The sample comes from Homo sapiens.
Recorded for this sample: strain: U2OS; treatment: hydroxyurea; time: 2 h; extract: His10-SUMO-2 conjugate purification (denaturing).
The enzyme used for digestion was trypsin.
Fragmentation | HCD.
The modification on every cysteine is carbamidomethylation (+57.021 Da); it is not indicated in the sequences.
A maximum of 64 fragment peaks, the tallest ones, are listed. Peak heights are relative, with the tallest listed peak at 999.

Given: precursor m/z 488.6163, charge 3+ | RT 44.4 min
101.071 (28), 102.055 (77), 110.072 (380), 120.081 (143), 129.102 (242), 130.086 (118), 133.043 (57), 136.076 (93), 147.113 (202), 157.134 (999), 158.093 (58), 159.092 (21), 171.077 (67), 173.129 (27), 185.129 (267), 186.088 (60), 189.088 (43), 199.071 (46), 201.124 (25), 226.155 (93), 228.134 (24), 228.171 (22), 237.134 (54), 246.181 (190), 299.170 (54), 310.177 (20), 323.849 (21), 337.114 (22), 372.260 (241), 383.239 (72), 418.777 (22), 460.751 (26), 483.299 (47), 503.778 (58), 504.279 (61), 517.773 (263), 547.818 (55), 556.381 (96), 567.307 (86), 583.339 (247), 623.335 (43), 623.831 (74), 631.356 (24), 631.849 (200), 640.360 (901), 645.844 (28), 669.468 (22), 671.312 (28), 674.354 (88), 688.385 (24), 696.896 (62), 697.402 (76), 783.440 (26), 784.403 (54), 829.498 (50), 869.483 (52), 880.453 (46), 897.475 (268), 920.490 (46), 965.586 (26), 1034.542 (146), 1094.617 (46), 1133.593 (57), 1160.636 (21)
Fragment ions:
* 147.11 = y1
* 246.18 = y2
* 383.24 = y3
* 418.78 = y7^2
* 965.59 = y8
* 483.30 = y8^2
* 547.82 = y9^2
* 583.34 = y10^2
* 640.36 = y11^2
* 696.90 = y12^2
* 185.13 = b2
* 299.17 = b3
* 129.10 = y1-H2O
* 130.09 = y1-NH3
* 228.17 = y2-H2O
* 631.36 = y11-H2O^2
* 631.85 = y11-NH3^2
* 688.39 = y12-NH3^2
* 157.13 = a2
* 158.09 = int. NA-CO
* 186.09 = int. NA
* 228.13 = int. LN
* 237.13 = int. HV
* 102.06 = imm(E)
* 110.07 = imm(H)
* 697.40 = y12^2 13C
Proposed peptides:
* ALNAEEARLLHVK 0.99
Elemental formula: C64H110N20O19 | Explained intensity: 63% | Cleavages seen: 9 of 12 | Observed mass: 1462.827 Da | Order not shown by the fragments: A7-L10
Another precursor seems to contribute: ESSSLECIAIPKK, 3+, precursor 487.93. Ions: y3 372.26, y5 556.38, y6 669.47, y7 829.50